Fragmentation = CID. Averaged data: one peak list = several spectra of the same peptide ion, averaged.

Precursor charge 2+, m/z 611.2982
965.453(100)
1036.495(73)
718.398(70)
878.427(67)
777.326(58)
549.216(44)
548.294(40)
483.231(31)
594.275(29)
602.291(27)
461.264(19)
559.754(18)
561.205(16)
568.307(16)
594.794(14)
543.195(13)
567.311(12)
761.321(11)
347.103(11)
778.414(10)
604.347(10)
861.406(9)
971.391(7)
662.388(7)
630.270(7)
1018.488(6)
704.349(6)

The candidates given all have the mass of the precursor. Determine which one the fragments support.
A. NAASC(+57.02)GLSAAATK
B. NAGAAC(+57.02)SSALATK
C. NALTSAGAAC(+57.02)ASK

A = NAASC(+57.02)GLSAAATK.

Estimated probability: 0.99
Fragment assignments: y10 965.453; y11 1036.495; y8 718.398; y9 878.427; y6 548.294; y10^2 483.231; prec-H2O^2 602.291; y5 461.264; b6 561.205; b6-H2O 543.195; b8 761.321; y9-NH3 861.406; y11-H2O 1018.488